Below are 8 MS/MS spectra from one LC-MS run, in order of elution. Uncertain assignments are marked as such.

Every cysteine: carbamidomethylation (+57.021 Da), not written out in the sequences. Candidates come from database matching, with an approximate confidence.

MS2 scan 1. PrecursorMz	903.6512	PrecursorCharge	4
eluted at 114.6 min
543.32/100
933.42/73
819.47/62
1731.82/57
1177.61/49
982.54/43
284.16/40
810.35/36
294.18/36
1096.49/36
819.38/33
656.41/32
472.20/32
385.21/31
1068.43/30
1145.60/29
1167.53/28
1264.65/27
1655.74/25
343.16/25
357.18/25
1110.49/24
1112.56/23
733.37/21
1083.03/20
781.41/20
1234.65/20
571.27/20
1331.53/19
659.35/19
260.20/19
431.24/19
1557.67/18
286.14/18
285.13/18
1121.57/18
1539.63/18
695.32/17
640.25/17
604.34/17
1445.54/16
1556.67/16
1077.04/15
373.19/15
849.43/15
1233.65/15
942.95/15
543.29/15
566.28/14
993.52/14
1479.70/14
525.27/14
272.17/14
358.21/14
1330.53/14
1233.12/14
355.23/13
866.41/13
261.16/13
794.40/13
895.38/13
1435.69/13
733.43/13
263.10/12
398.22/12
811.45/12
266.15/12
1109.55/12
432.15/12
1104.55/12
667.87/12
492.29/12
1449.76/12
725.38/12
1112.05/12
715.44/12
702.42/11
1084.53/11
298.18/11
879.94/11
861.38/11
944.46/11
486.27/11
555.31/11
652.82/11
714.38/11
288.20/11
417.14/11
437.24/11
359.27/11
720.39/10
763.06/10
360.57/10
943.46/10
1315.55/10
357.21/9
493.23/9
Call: SPVPPLEEEDEEFDDTKVCLDAYNCDLHFK (confidence 0.90)
Error: +0.0 ppm
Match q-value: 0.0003
Interpreted peaks:
- 294.18: y2
- 431.24: y3
- 659.35: y5
- 819.38: y6
- 933.42: y7
- 1096.49: y8
- 1167.53: y9
- 284.16: b3
- 720.39: b7
- 849.43: b8
- 266.15: b3-H2O

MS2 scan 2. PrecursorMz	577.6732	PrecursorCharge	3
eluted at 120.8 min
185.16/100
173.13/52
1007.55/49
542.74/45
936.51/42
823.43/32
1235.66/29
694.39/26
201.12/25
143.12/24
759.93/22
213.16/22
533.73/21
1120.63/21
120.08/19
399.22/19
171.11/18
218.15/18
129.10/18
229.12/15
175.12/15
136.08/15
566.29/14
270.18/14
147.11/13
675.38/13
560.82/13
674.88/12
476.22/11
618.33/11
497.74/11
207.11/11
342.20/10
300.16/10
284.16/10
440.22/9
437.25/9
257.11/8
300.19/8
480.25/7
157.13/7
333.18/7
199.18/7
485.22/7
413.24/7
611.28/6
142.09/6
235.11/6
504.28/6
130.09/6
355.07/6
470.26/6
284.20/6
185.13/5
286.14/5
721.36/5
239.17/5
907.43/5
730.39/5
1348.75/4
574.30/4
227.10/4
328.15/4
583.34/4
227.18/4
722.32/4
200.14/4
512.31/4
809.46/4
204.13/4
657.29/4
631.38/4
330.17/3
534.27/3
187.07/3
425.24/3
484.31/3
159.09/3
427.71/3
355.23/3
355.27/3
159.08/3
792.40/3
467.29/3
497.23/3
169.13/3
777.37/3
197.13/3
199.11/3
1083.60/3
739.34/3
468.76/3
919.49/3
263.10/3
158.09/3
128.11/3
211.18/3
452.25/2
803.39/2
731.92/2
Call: LVGLLDLALEKEYVR (confidence 0.99)
Error: -0.0 ppm
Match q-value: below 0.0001
Interpreted peaks:
- 175.12: y1
- 437.25: y3
- 566.29: y4
- 694.39: y5
- 823.43: y6
- 936.51: y7
- 468.76: y7^2+
- 1007.55: y8
- 504.28: y8^2+
- 1120.63: y9
- 560.82: y9^2+
- 1235.66: y10
- 618.33: y10^2+
- 1348.75: y11
- 674.88: y11^2+
- 759.93: y13^2+
- 809.46: y14^2+
- 213.16: b2
- 270.18: b3
- 158.09: y1-NH3
- 919.49: y7-NH3
- 185.16: a2
- 143.12: int. GL-CO
- 157.13: int. LA-CO
- 171.11: int. GL
- 185.13: int. LA
- 199.18: int. LL-CO
- 201.12: int. LD-CO
- 227.18: int. LL
- 229.12: int. LD
- 284.20: int. GLL
- 300.16: int. DLA
- 342.20: int. LLD
- 399.22: int. GLLD
- 413.24: int. LDLA
- 136.08: immonium Y
- 675.38: y11^2+ iso1

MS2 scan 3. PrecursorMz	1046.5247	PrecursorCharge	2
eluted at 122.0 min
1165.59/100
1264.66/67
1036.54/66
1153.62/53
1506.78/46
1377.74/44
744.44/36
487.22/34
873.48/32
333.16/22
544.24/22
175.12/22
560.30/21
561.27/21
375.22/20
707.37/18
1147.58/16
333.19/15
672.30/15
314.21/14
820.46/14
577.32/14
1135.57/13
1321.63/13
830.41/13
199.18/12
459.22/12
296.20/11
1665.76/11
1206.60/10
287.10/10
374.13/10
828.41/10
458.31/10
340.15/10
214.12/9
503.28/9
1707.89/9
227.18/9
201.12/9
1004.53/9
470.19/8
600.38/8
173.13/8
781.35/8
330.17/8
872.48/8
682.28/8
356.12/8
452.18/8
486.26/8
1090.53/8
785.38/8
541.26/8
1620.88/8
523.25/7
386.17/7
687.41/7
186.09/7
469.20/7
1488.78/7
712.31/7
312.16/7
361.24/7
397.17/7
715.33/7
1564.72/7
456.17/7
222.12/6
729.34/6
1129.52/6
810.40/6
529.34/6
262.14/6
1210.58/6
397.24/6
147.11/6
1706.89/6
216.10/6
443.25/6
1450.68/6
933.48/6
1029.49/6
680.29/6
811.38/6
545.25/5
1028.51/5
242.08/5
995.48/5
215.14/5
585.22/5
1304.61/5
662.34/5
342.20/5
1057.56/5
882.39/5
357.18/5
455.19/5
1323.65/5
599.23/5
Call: VNGDSIELVEYEGSAAGLIR (confidence 0.90)
Error: -6.5 ppm
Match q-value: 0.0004
Interpreted peaks:
- 175.12: y1
- 458.31: y4
- 529.34: y5
- 600.38: y6
- 687.41: y7
- 744.44: y8
- 873.48: y9
- 1036.54: y10
- 1165.59: y11
- 1264.66: y12
- 1377.74: y13
- 1506.78: y14
- 1706.89: y16
- 214.12: b2
- 386.17: b4
- 715.33: b7
- 828.41: b8
- 1147.58: y11-H2O
- 1488.78: y14-H2O
- 455.19: b5-H2O
- 456.17: b5-NH3
- 810.40: b8-H2O
- 811.38: b8-NH3
- 173.13: int. SI-CO
- 199.18: int. LI-CO
- 201.12: int. SI
- 216.10: int. GSA
- 227.18: int. LI
- 287.10: int. NGD
- 312.16: int. SIE-H2O
- 330.17: int. SIE
- 342.20: int. ELV
- 374.13: int. NGDS
- 443.25: int. SIEL
- 1707.89: y16 iso1

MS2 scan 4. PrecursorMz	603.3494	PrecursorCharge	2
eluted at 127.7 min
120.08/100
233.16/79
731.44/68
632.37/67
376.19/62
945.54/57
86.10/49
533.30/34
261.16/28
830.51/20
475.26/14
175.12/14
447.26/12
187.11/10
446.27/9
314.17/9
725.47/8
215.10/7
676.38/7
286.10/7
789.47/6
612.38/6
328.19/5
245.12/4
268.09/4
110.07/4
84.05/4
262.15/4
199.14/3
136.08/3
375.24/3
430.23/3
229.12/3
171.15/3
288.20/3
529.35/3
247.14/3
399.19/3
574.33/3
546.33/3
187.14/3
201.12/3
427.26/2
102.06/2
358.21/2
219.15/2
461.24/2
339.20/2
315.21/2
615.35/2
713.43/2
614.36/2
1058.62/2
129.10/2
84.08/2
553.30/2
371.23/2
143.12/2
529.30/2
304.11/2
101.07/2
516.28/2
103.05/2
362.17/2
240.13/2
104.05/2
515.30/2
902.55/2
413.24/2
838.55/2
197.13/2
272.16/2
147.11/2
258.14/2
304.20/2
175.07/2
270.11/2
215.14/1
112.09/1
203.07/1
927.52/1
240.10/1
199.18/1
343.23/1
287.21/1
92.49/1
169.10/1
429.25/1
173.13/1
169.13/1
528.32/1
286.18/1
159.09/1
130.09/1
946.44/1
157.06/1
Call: FLDVVVSALSR (confidence 0.99)
Error: +2.2 ppm
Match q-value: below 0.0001
Interpreted peaks:
- 175.12: y1
- 262.15: y2
- 375.24: y3
- 446.27: y4
- 533.30: y5
- 632.37: y6
- 731.44: y7
- 830.51: y8
- 945.54: y9
- 1058.62: y10
- 261.16: b2
- 376.19: b3
- 475.26: b4
- 574.33: b5
- 245.12: y2-NH3
- 358.21: y3-NH3
- 429.25: y4-NH3
- 515.30: y5-H2O
- 516.28: y5-NH3
- 614.36: y6-H2O
- 615.35: y6-NH3
- 713.43: y7-H2O
- 927.52: y9-H2O
- 233.16: a2
- 447.26: a4
- 546.33: a5
- 169.10: int. VS-H2O
- 171.15: int. VV-CO
- 173.13: int. LS-CO
- 187.11: int. VS
- 199.14: int. VV
- 201.12: int. LS
- 215.10: int. DV
- 229.12: int. LD
- 240.13: int. VSA-H2O
- 258.14: int. VSA
- 272.16: int. SAL
- 286.18: int. VVS
- 314.17: int. DVV
- 328.19: int. LDV
- 371.23: int. VSAL
- 413.24: int. DVVV
- 427.26: int. LDVV
- 86.10: immonium L/I
- 112.09: immonium R-NH3
- 120.08: immonium F

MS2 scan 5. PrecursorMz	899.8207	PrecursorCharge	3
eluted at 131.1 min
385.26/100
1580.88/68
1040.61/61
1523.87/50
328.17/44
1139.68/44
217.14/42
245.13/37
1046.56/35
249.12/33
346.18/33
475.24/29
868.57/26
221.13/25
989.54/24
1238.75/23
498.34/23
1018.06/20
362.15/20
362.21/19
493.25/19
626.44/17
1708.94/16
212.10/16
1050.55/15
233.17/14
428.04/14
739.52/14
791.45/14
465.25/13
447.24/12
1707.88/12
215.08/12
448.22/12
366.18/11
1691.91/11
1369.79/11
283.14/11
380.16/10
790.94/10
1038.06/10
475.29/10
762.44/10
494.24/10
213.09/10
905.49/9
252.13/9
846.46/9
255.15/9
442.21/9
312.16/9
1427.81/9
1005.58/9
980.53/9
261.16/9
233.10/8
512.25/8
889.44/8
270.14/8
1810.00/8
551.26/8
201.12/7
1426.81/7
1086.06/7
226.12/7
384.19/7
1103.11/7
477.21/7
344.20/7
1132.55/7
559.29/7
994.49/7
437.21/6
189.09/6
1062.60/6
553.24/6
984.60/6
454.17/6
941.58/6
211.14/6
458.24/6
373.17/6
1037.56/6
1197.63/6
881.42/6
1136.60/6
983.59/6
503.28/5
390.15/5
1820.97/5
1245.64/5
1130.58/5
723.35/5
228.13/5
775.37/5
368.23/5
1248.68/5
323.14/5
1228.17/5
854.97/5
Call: IMTFIGGPATQGPGMVVGDELKIPIR (confidence 0.99)
Error: +0.3 ppm
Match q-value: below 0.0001
Interpreted peaks:
- 385.26: y3
- 498.34: y4
- 626.44: y5
- 739.52: y6
- 868.57: y7
- 983.59: y8
- 1040.61: y9
- 1139.68: y10
- 1238.75: y11
- 1369.79: y12
- 1426.81: y13
- 1523.87: y14
- 762.44: y14^2+
- 1580.88: y15
- 790.94: y15^2+
- 1708.94: y16
- 854.97: y16^2+
- 1810.00: y17
- 905.49: y17^2+
- 989.54: y19^2+
- 1018.06: y20^2+
- 1046.56: y21^2+
- 1103.11: y22^2+
- 245.13: b2
- 346.18: b3
- 493.25: b4
- 368.23: y3-NH3
- 1691.91: y16-NH3
- 846.46: y16-NH3^2+
- 980.53: y19-H2O^2+
- 1037.56: y21-H2O^2+
- 1038.06: y21-NH3^2+
- 328.17: b3-H2O
- 475.24: b4-H2O
- 217.14: a2
- 465.25: a4
- 211.14: int. IP
- 212.10: int. GGP
- 215.08: int. MT-H2O
- 221.13: int. TF-CO
- 226.12: int. GPA
- 228.13: int. IGG
- 233.10: int. MT
- 233.17: int. FI-CO
- 249.12: int. TF
- 252.13: int. PAT-H2O
- 261.16: int. FI
- 270.14: int. PAT
- 283.14: int. QGP
- 344.20: int. TFI-H2O
- 362.15: int. MTF-H2O
- 362.21: int. TFI
- 380.16: int. MTF
- 384.19: int. TQGP
- 791.45: y15^2+ iso1
- 984.60: y8 iso1
- 1427.81: y13 iso1

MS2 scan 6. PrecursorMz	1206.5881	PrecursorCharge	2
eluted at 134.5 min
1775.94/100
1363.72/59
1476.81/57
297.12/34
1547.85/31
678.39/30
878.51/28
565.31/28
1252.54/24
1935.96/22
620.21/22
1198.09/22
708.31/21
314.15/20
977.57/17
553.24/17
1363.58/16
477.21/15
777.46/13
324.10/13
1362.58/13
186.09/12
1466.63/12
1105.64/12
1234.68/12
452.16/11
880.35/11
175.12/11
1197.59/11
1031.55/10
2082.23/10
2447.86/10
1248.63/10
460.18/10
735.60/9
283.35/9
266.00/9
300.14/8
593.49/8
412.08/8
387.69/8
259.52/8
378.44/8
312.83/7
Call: QGQYCPMAIEEQVTVIYAGVR (confidence 0.99)
Error: +0.1 ppm
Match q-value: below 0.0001
Interpreted peaks:
- 175.12: y1
- 565.31: y5
- 678.39: y6
- 777.46: y7
- 878.51: y8
- 977.57: y9
- 1105.64: y10
- 1234.68: y11
- 1363.72: y12
- 1476.81: y13
- 1547.85: y14
- 1775.94: y16
- 1935.96: y17
- 186.09: b2
- 314.15: b3
- 477.21: b4
- 297.12: b3-NH3
- 460.18: b4-NH3
- 620.21: b5-NH3
- 1197.59: prec-H2O^2+
- 1198.09: prec-NH3^2+
- 300.14: int. PMA
- 324.10: int. YC
- 452.16: int. QYC

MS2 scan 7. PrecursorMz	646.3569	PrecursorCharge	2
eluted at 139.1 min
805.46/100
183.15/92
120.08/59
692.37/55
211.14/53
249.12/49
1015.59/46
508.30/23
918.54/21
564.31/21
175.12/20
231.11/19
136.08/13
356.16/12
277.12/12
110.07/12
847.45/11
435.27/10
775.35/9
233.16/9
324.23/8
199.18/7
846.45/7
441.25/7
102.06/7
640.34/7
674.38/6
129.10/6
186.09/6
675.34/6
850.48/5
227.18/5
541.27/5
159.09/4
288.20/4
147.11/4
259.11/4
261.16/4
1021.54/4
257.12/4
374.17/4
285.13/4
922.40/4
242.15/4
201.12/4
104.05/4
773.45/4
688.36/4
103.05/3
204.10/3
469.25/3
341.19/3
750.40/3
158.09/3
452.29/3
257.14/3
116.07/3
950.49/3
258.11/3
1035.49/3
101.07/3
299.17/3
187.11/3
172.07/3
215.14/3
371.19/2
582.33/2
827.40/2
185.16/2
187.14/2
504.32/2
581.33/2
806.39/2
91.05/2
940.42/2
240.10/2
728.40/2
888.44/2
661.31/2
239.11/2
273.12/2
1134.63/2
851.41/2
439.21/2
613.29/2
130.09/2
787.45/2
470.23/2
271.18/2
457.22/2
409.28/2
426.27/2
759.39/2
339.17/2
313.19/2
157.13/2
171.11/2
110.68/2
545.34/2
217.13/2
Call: EFPIIQEFIR (confidence 0.99)
Error: +1.6 ppm
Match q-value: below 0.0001
Interpreted peaks:
- 175.12: y1
- 288.20: y2
- 435.27: y3
- 564.31: y4
- 692.37: y5
- 805.46: y6
- 918.54: y7
- 1015.59: y8
- 508.30: y8^2+
- 277.12: b2
- 374.17: b3
- 728.40: b6
- 158.09: y1-NH3
- 271.18: y2-NH3
- 675.34: y5-NH3
- 787.45: y6-H2O
- 259.11: b2-H2O
- 356.16: b3-H2O
- 469.25: b4-H2O
- 582.33: b5-H2O
- 102.06: a1
- 249.12: a2
- 183.15: int. PI-CO
- 199.18: int. II-CO
- 211.14: int. PI
- 227.18: int. II
- 233.16: int. FI-CO
- 240.10: int. QE-H2O
- 242.15: int. IQ
- 258.11: int. QE
- 261.16: int. FI
- 324.23: int. PII
- 371.19: int. IQE
- 452.29: int. PIIQ
- 581.33: int. PIIQE
- 101.07: immonium Q
- 120.08: immonium F

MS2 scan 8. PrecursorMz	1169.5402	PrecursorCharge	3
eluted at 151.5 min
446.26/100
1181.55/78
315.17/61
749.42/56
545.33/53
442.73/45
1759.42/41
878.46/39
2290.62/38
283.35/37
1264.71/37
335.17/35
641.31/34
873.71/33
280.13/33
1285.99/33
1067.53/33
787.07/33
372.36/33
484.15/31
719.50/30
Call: QPAMPLTEAEQLTEEWNEDLDGMEGFVLEGK (confidence 0.60)
Interpreted peaks:
- 446.26: y4
- 545.33: y5
- 749.42: y7
- 878.46: y8
- 1181.55: y11
- 315.17: y3-H2O
- 280.13: b3-NH3
- 641.31: int. PLTEAE

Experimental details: Sample: Dicentrarchus labrax. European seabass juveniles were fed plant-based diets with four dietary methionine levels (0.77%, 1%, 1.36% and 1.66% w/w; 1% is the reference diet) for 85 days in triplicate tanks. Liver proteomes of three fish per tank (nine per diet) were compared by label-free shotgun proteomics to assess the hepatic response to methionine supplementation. Liver protein extracted in urea/thiourea/CHAPS, 2-D cleanup, SP3 preparation, Trypsin/LysC digestion; nanoLC on 50 cm C18 EASY-Spray column coupled to Q Exactive, positive DDA top-10 HCD; TOP3 precursor-intensity label-free quantification. Conditions of this sample: material: liver; time: 85 days of feeding. The peptides come from proteins digested with trypsin. Data acquired on Q Exactive.